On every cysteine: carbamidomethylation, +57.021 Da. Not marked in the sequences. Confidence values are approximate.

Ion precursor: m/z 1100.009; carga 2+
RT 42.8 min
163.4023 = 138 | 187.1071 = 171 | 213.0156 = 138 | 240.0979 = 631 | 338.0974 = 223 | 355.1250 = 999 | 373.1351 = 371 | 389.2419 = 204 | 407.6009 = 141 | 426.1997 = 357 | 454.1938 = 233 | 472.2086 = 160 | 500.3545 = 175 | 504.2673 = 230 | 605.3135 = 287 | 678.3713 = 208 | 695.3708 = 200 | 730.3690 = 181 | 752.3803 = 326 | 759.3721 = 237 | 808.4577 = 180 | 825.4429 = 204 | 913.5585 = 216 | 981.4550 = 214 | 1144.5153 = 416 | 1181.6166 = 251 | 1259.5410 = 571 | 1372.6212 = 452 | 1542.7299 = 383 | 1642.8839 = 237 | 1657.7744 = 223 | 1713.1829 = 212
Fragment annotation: {"y3 +LEK": 389.2419, "y4 +D": 504.2673, "y5 +T": 605.3135, "y6 +F": 752.3803, "y8 +ND": 981.4550, "y9 +Y": 1144.5153, "y10 +D": 1259.5410, "y11 +I": 1372.6212, "y13 +GI": 1542.7299, "b3 +EQD": 373.1351, "b4 +V": 472.2086, "b2-H2O": 240.0979, "b3-H2O": 355.1250, "b4-H2O": 454.1938}
First choice: EQDVANGIIDYNDFTDLEK [0.99]
Bond coverage: 11 of 18
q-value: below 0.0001
Protein's organism: Flavobacterium johnsoniae

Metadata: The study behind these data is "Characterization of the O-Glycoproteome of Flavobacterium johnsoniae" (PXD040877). Sample origin: Flavobacterium johnsoniae UW101. The sample: strain: UW101; extract: SDS-PAGE gel bands, trypsin digest. Enzyme used for proteolysis: trypsin. Spectra were acquired on Orbitrap Fusion Lumos.